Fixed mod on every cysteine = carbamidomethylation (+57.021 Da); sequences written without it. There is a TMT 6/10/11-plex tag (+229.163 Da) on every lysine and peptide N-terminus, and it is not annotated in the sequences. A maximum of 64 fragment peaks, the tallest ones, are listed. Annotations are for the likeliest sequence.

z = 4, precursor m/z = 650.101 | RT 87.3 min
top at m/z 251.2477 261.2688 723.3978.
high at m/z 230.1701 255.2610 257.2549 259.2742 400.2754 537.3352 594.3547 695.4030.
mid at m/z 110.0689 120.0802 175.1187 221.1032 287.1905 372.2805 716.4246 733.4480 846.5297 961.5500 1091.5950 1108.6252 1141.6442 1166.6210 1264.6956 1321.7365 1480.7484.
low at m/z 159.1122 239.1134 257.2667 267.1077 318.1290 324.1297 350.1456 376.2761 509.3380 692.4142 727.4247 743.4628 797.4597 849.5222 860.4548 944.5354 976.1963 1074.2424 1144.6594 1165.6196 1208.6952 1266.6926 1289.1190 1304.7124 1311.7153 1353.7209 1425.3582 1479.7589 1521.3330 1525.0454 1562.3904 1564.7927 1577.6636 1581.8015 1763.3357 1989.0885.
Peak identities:
- immonium H, 110.0689
- immonium F, 120.0802
- y1, 175.1187
- tag ion, 230.1701
- b1, 287.1905
- int. TES, 318.1290
- int. HGE, 324.1297
- a2, 372.2805
- b2, 400.2754
- a3, 509.3380
- b3, 537.3352
- b4, 594.3547
- a5, 695.4030
- y4-NH3, 716.4246
- b5, 723.3978
- y4, 733.4480
- y5, 846.5297
- b6, 860.4548
- y6-NH3, 944.5354
- y6, 961.5500
- y7-NH3, 1091.5950
- y7, 1108.6252
- y10-NH3, 1304.7124
- y10, 1321.7365
Shortlist:
- GIHGEHTESVGGVFDISNKR (near certain)
Molecular formula: C107[13C]8H183N31[15N]2O35 | Calculated monoisotopic mass: 2596.3763 Da | Explained intensity: 47% | Cleavages seen: 12 of 19 | Taxon: Mytilus galloprovincialis | Neutral mass: 2596.375 Da

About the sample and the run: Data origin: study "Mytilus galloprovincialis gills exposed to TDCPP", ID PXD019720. The material is from Mytilus galloprovincialis. The sample: run type: fraction series; material: gills; mixed conditions: control, solvent control (acetone) and TDCPP 10 µg/L at 7 and 28 days; extract: high pH reversed-phase peptide fraction; fraction: fraction 7. Protease: trypsin. Acquisition was done on LTQ Orbitrap Elite.